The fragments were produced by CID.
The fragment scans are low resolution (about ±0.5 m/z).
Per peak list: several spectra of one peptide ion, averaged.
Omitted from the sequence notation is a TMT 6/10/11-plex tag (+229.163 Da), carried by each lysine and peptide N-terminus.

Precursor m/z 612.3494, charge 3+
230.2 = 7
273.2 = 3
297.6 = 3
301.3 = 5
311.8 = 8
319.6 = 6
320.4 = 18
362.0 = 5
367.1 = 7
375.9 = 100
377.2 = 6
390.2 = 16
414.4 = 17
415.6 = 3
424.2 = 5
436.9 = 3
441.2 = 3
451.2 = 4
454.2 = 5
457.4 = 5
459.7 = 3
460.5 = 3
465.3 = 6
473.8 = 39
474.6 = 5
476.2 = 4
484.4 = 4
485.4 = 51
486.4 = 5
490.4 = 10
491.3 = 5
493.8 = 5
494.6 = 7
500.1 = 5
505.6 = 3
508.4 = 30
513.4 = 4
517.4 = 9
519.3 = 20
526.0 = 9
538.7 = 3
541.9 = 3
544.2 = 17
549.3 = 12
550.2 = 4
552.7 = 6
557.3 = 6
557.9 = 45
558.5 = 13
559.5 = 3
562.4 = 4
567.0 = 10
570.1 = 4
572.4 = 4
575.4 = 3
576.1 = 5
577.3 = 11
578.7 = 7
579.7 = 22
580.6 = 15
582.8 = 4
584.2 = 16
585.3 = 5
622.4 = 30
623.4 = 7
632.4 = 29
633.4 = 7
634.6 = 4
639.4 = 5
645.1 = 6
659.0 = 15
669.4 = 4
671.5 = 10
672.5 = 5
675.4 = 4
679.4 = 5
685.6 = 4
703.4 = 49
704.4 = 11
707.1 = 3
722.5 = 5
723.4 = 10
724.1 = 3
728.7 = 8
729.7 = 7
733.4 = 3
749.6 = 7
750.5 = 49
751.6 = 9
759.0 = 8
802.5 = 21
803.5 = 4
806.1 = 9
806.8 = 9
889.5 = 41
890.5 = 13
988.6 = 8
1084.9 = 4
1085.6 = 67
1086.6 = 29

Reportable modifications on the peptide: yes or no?
No, nothing to report.

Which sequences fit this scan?
1. ALAHQPVSVAIEASGR | confident

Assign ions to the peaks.
273.2,a1
301.3,b1
375.9,b5^2+
390.2,y4
414.4,b2
415.6,b2 isotope
457.4,a3
473.8,b7^2+
485.4,b3
486.4,b3 isotope
508.4,b8-18^2+
517.4,b8^2+
519.3,y5
557.9,b9-18^2+
567.0,b9^2+
622.4,b4
623.4,b4 isotope
632.4,y6
633.4,y6 isotope
659.0,b11^2+
703.4,y7
704.4,y7 isotope
723.4,b12^2+
750.5,b5
751.6,b5 isotope
802.5,y8 or b14^2+
889.5,y9
890.5,y9 isotope
988.6,y10
1085.6,y11
1086.6,y11 isotope

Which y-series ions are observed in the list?
y4, y5, y6, y7, y9, y10 and y11.

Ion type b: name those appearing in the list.
b1, b2, b3, b4, b5, b7, b8, b9, b11 and b12.

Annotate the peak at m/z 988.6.
What appears at m/z 988.6 is y10, namely the last 10 residues (VSVAIEASGR), charge 1+.